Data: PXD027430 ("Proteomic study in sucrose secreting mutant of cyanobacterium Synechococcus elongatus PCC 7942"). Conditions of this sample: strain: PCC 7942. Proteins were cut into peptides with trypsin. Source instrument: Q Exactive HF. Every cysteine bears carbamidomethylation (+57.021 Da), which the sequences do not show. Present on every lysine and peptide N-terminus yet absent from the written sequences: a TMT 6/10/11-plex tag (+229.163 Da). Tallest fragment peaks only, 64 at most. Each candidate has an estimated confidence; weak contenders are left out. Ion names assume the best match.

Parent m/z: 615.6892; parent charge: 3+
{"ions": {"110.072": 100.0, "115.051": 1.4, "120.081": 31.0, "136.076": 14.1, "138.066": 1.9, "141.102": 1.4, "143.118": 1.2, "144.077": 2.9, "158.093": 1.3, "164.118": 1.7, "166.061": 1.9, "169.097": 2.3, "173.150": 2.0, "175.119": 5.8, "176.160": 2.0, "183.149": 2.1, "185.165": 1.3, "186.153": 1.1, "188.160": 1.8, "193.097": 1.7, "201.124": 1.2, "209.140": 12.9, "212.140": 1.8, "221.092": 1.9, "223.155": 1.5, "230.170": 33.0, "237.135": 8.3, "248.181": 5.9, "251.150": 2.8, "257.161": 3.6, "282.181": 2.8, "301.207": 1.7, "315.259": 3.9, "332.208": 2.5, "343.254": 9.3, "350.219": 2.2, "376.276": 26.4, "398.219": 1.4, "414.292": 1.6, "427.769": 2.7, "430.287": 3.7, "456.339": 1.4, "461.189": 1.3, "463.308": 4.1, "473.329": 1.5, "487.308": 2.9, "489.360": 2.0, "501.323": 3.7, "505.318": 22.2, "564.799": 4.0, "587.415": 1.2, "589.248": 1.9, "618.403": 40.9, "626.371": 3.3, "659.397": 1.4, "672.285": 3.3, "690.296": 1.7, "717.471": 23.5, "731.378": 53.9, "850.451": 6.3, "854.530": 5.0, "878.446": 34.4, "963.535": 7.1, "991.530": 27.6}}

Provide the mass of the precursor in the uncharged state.
1844.046 Da, which is the difference m/z − 1.00728 multiplied by 3.

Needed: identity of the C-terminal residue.
Lysine, written K.

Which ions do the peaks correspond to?
110.072 imm. H, 120.081 imm. F, 209.140 internal HV-CO, 223.155 internal LH-CO, 230.170 intact tag, 237.135 internal HV, 251.150 internal LH, 315.259 a1+, 343.254 b1+, 350.219 internal LHV, 376.276 y1+, 398.219 internal FLH, 427.769 y5++, 430.287 b2+, 473.329 a3+, 487.308 y2-H2O+, 501.323 b3+, 505.318 y2+, 564.799 b8++, 618.403 y3+, 717.471 y4+, 731.378 b5+, 850.451 a6+, 854.530 y5+, 878.446 b6+, 963.535 a7+, 991.530 b7+

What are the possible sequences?
LSADDFLHVIEK
Estimated probability: 0.99
Not ruled out: nothing close

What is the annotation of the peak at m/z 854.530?
Identity of m/z 854.530: y5+ - the last 5 residues (HVIEK), charge 1+.

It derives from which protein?
Phosphomethylpyrimidine synthase (thiC, Q31P93), residues 152 to 163.

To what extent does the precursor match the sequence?
Compared with the calculated m/z (615.6889), the error amounts to +0.4 ppm.

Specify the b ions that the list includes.
b1, b2, b3, b5, b6, b7 and b8.